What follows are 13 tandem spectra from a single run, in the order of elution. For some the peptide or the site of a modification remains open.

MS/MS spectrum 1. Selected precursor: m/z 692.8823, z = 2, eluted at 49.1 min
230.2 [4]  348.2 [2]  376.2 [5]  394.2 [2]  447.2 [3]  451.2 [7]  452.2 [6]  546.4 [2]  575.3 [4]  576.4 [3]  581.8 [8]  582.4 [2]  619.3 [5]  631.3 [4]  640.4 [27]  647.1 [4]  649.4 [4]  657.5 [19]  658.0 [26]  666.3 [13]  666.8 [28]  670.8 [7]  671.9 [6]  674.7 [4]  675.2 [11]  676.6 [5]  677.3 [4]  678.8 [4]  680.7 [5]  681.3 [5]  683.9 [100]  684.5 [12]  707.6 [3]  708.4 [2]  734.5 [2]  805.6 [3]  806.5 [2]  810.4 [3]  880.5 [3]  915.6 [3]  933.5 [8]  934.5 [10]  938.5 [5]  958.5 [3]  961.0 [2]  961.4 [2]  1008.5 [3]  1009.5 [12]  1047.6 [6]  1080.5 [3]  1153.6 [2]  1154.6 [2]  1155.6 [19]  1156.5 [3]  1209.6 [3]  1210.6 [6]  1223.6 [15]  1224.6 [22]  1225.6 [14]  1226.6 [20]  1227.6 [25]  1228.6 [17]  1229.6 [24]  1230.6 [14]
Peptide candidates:
- (+304.21)-AAQGTAELYR with an M+1 precursor | speculative
- (+304.21)-AAQ(+0.98)GTAELYR | speculative
Either deamidation, or the instrument picked a heavier isotope.
Peaks accounted for, assuming the first: 348.2 is a1, 376.2 is b1, 447.2 is b2, 451.2 is y3, 575.3 is b3, 683.9 is p-H2O^2, 734.5 is y6-H2O, 915.6 is b7-H2O, 933.5 is b7, 1008.5 is y9, 1209.6 is b9

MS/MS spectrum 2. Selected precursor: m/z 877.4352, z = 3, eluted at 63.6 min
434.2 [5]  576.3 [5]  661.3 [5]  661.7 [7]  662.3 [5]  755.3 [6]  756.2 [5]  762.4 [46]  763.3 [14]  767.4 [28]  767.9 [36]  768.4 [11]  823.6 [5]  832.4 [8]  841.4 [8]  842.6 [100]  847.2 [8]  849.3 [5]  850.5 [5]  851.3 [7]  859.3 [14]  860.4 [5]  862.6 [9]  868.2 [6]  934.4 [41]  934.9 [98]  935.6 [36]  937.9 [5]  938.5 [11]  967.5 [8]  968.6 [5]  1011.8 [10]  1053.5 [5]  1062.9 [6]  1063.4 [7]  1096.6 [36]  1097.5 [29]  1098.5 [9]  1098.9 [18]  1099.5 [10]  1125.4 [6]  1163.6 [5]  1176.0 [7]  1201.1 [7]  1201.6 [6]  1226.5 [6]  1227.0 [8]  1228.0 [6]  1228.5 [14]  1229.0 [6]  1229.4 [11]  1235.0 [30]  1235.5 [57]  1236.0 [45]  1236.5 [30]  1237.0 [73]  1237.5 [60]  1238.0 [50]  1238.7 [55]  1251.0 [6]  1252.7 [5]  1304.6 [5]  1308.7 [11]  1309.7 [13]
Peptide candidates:
- (+304.21)-EAAADSVGC(+57.02)RPDELVFTSSGTR with an M+1 precursor | firm
Peaks accounted for: 434.2 is b1, 576.3 is b3, 755.3 is y7, 762.4 is b5, 763.3 is b5+i, 767.9 is b12^2, 841.4 is y15^2, 849.3 is b6, 934.9 is y17^2, 937.9 is b15^2, 967.5 is y9, 968.6 is y9+i, 1011.8 is b16^2, 1096.6 is y10, 1097.5 is y10+i, 1098.9 is y21^2, 1228.5 is b21^2, 1304.6 is b10-NH3, 1308.7 is y12

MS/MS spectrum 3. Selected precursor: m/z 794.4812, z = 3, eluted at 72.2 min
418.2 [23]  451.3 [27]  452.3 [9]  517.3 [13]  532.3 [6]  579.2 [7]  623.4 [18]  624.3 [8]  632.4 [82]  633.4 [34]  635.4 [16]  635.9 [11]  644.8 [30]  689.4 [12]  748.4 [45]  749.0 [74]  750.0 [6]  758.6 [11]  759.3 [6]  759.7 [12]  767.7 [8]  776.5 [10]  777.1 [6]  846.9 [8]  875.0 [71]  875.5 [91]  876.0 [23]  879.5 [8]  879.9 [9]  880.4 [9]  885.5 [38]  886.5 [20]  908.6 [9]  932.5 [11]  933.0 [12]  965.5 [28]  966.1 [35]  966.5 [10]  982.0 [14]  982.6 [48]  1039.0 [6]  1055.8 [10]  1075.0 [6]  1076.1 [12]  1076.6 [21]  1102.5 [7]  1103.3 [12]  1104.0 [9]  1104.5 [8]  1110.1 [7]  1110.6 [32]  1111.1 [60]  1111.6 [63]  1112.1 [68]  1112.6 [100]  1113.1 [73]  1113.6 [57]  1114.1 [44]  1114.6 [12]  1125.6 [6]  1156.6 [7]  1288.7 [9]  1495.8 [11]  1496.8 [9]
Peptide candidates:
- (+304.21)-IVDGPVPEITK(+304.21)GDK(+304.21) with an M+1 precursor | firm
Peaks accounted for: 418.2 is b1, 451.3 is y1, 452.3 is y1+i, 517.3 is b2, 623.4 is y3, 624.3 is y3+i, 632.4 is b3, 633.4 is b3+i, 635.4 is y6^2, 689.4 is b4, 748.4 is y8^2, 846.9 is y10^2, 875.5 is y11^2, 879.9 is b11^2, 885.5 is b6, 886.5 is b6+i, 933.0 is y12^2, 966.1 is b13^2, 982.0 is y13^2, 1055.8 is y4, 1111.6 is b8, 1156.6 is y5, 1495.8 is y8, 1496.8 is y8+i

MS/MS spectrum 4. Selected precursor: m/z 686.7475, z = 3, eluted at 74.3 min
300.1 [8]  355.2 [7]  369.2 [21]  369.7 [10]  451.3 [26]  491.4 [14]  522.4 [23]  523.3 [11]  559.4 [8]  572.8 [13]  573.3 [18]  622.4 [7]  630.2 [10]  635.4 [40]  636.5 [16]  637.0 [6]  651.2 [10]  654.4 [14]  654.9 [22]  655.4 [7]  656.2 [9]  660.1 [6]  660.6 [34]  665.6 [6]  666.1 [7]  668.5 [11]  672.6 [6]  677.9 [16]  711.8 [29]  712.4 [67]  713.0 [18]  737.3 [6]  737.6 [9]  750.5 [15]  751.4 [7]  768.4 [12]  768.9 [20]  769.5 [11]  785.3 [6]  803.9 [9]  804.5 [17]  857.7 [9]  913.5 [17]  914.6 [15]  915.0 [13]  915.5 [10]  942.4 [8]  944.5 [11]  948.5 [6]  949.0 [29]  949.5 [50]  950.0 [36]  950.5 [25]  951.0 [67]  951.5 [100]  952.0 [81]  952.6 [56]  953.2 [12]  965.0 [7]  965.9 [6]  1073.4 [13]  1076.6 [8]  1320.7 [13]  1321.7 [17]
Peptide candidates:
- (+304.21)-K(+304.21)PFYYDLAK(+304.21) with an M+1 precursor | firm
Peaks accounted for: 369.2 is b1^2, 451.3 is y1, 491.4 is b3^2, 522.4 is y2, 573.3 is b4^2, 635.4 is y3, 636.5 is y3+i, 654.4 is b5^2, 660.6 is y8^2, 711.8 is b6^2, 737.6 is b1, 750.5 is y4, 751.4 is y4+i, 768.9 is b7^2, 803.9 is b8^2, 913.5 is y5, 1076.6 is y6, 1320.7 is y8

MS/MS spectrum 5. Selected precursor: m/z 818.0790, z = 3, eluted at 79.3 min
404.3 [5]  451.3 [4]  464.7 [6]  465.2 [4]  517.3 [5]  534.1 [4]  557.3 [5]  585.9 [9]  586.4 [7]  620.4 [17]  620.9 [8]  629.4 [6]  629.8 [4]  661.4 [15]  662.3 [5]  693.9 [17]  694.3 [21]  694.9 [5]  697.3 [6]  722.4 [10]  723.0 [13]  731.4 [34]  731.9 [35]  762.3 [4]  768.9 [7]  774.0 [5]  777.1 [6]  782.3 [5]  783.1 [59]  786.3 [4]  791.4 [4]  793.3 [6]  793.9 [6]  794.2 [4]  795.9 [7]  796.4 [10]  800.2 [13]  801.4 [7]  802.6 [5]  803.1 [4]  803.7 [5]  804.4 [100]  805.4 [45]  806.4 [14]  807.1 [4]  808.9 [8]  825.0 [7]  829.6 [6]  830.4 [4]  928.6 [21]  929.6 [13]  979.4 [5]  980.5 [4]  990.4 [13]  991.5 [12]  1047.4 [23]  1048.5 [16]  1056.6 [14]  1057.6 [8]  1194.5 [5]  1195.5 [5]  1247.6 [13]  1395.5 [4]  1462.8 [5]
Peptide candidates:
- (+304.21)-VLGSPAVQGGSFGWPQDSSDR with an M+1 precursor | firm
Peaks accounted for: 404.3 is b1, 517.3 is b2, 585.9 is b10^2, 620.4 is b11-H2O^2, 629.4 is b11^2, 661.4 is b4, 662.3 is b4+i, 693.9 is b12-H2O^2, 722.4 is b13-H2O^2, 731.9 is b13^2, 762.3 is y14^2, 786.3 is y7-H2O, 804.4 is y7, 805.4 is y7+i, 829.6 is b6, 928.6 is b7, 929.6 is b7+i, 990.4 is y8, 1047.4 is y9, 1048.5 is y9+i, 1056.6 is b8, 1057.6 is b8+i, 1194.5 is y10, 1395.5 is y13

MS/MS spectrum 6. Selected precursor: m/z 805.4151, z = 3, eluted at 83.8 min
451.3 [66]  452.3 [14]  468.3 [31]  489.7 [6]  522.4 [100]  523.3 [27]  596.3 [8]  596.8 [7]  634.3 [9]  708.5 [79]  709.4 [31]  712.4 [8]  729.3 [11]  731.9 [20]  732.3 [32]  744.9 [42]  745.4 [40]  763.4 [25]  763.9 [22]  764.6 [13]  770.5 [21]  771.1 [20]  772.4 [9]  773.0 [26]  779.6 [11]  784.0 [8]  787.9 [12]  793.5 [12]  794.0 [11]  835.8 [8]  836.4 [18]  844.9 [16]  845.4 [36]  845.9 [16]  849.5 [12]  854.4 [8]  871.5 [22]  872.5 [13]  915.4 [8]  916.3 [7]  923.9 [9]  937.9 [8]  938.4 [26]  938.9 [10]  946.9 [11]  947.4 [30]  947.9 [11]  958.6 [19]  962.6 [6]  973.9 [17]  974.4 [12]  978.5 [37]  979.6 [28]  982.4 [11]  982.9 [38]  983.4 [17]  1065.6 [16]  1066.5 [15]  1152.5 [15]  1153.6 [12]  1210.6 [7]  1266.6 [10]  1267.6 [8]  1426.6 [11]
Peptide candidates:
- (+304.21)-YGPNLESSGGW(+3.99)SYWAK(+304.21) | good
Peaks accounted for: 451.3 is y1, 452.3 is y1+i, 468.3 is b1, 489.7 is b6^2, 522.4 is y2, 523.3 is y2+i, 596.3 is b9-H2O^2, 634.3 is b10^2, 708.5 is y3, 709.4 is y3+i, 763.4 is b12-H2O^2, 772.4 is b12^2, 844.9 is b13-H2O^2, 849.5 is b5, 871.5 is y4, 872.5 is y4+i, 937.9 is b14-H2O^2, 947.4 is b14^2, 958.6 is y5, 978.5 is b6, 979.6 is b6+i, 982.9 is b15^2, 1065.6 is b7, 1152.5 is b8, 1153.6 is b8+i, 1266.6 is b10, 1267.6 is b10+i

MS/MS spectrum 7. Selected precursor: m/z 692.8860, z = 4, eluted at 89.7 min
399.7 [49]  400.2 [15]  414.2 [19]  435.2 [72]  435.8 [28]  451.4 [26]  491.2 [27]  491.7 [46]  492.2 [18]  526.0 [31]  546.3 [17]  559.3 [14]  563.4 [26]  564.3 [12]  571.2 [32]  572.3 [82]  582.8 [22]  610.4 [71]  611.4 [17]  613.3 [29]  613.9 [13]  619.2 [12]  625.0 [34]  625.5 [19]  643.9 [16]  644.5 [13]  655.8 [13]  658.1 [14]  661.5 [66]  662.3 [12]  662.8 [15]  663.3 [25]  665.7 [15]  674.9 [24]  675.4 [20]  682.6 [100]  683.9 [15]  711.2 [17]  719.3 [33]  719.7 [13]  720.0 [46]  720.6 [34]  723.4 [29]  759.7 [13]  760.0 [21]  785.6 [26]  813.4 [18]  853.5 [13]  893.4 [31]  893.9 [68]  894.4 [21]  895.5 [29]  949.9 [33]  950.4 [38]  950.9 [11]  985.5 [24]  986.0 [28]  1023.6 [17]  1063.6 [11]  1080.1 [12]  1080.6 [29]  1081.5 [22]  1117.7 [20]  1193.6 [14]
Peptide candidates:
- (+304.21)-ADVAHAIGADVLHLGQGDLPVPAAR with an M+1 precursor | firm
Peaks accounted for: 399.7 is b5^2, 414.2 is y4, 435.2 is b6^2, 491.2 is b2, 491.7 is b7^2, 572.3 is b3-H2O, 610.4 is y6, 611.4 is y6+i, 613.3 is b10^2, 625.0 is b16^3, 661.5 is b4, 662.3 is b4+i, 682.6 is b18^3, 719.3 is b12^2, 723.4 is y7, 893.9 is y18^2, 895.5 is y9, 950.4 is y19^2, 985.5 is y20^2, 1023.6 is y10, 1063.6 is y11-NH3, 1080.6 is y11, 1081.5 is y11+i, 1193.6 is y12

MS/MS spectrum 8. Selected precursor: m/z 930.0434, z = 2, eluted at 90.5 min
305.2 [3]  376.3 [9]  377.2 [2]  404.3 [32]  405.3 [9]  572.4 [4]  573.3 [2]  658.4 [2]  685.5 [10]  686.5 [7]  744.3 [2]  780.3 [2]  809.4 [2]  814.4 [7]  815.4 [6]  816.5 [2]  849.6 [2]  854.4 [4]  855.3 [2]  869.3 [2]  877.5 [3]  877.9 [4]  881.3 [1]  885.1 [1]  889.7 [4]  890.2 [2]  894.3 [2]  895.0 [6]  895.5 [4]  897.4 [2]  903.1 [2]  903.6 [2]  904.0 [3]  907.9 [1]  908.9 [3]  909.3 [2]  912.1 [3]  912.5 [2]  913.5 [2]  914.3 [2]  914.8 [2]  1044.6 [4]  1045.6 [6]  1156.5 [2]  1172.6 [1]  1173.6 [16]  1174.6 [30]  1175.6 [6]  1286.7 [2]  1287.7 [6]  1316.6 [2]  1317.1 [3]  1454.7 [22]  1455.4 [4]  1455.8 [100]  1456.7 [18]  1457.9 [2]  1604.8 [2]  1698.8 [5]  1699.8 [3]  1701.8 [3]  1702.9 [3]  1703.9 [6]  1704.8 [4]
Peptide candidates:
- (+304.21)-VPALPYVPGLEVSGR with an M+1 precursor | fair
Peaks accounted for: 376.3 is a1, 404.3 is b1, 405.3 is b1+i, 572.4 is b3, 573.3 is b3+i, 685.5 is b4, 814.4 is y8, 895.5 is y9-H2O, 1044.6 is b7, 1173.6 is y11, 1286.7 is y12, 1454.7 is y14

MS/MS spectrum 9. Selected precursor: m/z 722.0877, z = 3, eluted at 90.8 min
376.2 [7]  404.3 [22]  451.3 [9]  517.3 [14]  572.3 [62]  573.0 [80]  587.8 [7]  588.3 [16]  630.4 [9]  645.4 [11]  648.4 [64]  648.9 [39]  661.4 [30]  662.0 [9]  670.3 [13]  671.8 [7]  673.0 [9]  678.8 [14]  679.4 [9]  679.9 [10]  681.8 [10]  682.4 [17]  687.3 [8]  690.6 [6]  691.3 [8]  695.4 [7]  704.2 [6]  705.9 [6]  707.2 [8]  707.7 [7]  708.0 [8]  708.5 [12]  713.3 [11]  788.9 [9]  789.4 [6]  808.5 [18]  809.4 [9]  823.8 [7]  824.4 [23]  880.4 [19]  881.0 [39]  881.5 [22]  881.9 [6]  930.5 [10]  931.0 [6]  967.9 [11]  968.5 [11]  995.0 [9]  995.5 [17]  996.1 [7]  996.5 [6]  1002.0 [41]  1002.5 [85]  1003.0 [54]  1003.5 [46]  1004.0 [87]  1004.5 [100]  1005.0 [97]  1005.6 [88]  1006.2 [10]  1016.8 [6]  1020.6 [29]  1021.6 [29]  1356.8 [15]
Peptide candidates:
- (+304.21)-VLAGYPDFFELK(+304.21)R with an M+1 precursor | firm
Peaks accounted for: 404.3 is b1, 517.3 is b2, 572.3 is y6^2, 588.3 is b3, 645.4 is b4, 648.9 is b9-H2O^2, 678.8 is y8^2, 713.3 is b10-H2O^2, 788.9 is y10^2, 808.5 is b5, 809.4 is b5+i, 824.4 is y11^2, 881.0 is y12^2, 995.5 is b12^2, 1020.6 is b7

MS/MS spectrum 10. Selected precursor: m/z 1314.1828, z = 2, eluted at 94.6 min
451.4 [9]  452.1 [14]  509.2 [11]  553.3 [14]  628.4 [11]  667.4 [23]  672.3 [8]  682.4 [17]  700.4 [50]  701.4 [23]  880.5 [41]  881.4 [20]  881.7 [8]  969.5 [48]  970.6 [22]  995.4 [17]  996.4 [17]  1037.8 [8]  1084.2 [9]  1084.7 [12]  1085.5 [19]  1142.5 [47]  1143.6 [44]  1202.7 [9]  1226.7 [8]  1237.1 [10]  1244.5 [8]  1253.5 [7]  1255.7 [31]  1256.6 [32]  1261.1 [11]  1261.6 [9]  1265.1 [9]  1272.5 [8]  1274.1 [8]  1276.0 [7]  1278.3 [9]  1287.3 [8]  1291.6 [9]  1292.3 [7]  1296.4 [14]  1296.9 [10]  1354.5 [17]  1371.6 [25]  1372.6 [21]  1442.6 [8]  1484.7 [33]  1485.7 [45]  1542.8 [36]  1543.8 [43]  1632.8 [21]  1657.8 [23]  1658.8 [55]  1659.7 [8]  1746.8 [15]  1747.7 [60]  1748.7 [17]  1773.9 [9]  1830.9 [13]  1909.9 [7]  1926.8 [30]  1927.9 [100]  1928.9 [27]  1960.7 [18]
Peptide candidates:
- (+304.21)-FTFPGDDTSVIFDNVSEK(+304.21) with an M+1 precursor | good
- (+304.21)-FTFPGDDTSVIFDN(+0.98)VSEK(+304.21) | speculative
Either deamidation, or the instrument picked a heavier isotope.
Peaks accounted for, assuming the first: 451.4 is y1, 452.1 is b1, 553.3 is b2, 667.4 is y3, 672.3 is a3, 682.4 is b3-H2O, 700.4 is b3, 701.4 is b3+i, 880.5 is y5, 881.4 is y5+i, 969.5 is b6, 970.6 is b6+i, 995.4 is y6, 1037.8 is y16^2, 1142.5 is y7, 1244.5 is a9, 1255.7 is y8, 1272.5 is b9, 1371.6 is b10, 1372.6 is b10+i, 1484.7 is b11, 1542.8 is y11, 1657.8 is y12, 1746.8 is b13, 1909.9 is y15-NH3, 1926.8 is y15

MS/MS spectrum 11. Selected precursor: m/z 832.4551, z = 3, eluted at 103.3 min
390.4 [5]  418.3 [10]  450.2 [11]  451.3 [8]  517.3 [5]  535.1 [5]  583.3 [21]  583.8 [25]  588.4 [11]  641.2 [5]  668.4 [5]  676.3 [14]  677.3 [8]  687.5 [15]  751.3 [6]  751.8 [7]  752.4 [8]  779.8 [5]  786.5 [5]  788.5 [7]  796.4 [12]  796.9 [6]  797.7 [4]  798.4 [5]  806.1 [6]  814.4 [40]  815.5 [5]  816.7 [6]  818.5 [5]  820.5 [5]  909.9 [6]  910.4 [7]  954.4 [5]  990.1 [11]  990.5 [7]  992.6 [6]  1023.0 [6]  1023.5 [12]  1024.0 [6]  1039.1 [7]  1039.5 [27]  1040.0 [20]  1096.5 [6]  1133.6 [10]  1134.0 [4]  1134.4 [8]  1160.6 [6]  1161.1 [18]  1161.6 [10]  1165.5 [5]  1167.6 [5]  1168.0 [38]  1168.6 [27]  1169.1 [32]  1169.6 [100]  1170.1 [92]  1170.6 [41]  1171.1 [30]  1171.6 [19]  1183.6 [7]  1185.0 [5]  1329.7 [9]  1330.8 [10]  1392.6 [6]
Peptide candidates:
- (+304.21)-IVAVVNSVQDFWRPEFQR with an M+1 precursor | tentative
- (+304.21)-IVAVVNSVQ(+0.98)DFWRPEFQR | speculative
- (+304.21)-IVAVVN(+0.98)SVQDFWRPEFQR | speculative
Either deamidation, or the instrument picked a heavier isotope.
Peaks accounted for, assuming the first: 390.4 is a1, 418.3 is b1, 450.2 is y3, 517.3 is b2, 583.8 is y8^2, 588.4 is b3, 676.3 is y5, 677.3 is y5+i, 687.5 is b4, 786.5 is b5, 814.4 is y6-H2O, 909.9 is b13^2, 1023.5 is b15^2, 1039.5 is y17^2, 1096.5 is b16^2, 1161.1 is b17^2, 1165.5 is y8, 1329.7 is b10

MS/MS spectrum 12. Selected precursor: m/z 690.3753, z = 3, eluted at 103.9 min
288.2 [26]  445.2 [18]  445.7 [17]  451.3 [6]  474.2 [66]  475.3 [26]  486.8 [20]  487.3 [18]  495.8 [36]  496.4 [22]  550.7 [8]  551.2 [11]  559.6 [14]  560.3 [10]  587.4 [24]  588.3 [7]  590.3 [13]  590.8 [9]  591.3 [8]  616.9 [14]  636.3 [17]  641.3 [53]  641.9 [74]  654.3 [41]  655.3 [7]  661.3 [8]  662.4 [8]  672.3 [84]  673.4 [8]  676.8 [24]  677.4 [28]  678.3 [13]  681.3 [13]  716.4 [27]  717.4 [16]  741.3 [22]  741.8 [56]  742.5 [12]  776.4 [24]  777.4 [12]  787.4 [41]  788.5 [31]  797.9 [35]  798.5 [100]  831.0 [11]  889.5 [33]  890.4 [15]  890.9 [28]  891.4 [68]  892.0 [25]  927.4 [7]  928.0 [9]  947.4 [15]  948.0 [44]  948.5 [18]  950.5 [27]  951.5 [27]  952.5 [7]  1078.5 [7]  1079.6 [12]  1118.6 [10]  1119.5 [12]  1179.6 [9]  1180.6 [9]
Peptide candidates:
- (+304.21)-EVQDITQYAELWLR with an M+1 precursor | firm
Peaks accounted for: 288.2 is y2, 474.2 is y3, 475.3 is y3+i, 495.8 is b6^2, 550.7 is b7-H2O^2, 559.6 is b7^2, 587.4 is y4, 588.3 is y4+i, 590.3 is y9^2, 641.3 is b8^2, 661.3 is b3, 676.8 is b9^2, 716.4 is y5, 717.4 is y5+i, 741.8 is b10^2, 776.4 is b4, 777.4 is b4+i, 787.4 is y6, 797.9 is b11^2, 889.5 is b5, 890.4 is b5+i, 891.4 is b12^2, 948.0 is b13^2, 950.5 is y7, 1078.5 is y8, 1118.6 is b7, 1179.6 is y9

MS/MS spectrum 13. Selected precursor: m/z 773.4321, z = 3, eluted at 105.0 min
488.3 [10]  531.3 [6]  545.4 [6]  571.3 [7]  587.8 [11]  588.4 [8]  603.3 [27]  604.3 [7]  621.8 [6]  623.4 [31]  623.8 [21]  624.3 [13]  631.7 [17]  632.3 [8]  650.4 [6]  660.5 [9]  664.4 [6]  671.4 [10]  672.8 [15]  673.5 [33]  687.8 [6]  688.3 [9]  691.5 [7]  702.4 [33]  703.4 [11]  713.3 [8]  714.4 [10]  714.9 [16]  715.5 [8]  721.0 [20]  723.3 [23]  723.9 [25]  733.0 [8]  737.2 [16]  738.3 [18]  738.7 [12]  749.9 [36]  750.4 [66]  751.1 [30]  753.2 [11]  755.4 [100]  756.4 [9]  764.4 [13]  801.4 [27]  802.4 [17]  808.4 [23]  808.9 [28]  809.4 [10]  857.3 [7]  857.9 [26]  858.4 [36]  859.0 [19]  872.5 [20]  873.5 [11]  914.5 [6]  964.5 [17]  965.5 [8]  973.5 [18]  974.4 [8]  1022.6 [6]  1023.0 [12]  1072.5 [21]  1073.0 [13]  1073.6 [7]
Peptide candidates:
- (+304.21)-VMDVTNPLAVTAVVDDVVR with an M+1 precursor | firm
Peaks accounted for: 488.3 is y4, 603.3 is y5, 604.3 is y5+i, 623.4 is b9^2, 632.3 is b3-H2O, 650.4 is b3, 672.8 is b10^2, 702.4 is y6, 703.4 is y6+i, 749.9 is b12-H2O^2, 801.4 is y7, 802.4 is y7+i, 808.9 is b13^2, 858.4 is b14^2, 872.5 is y8, 873.5 is y8+i, 964.5 is b6, 965.5 is b6+i, 973.5 is y9, 974.4 is y9+i, 1023.0 is b17^2, 1072.5 is y10

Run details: Sampled organism(s): Streptomyces formicae. Sample conditions: material: whole-cell biomass; medium: SFM agar; time: 5 days growth. The protease here was trypsin. Fragmentation: CID; instrument: Orbitrap Eclipse. The fragment scans are low resolution (about ±0.5 m/z).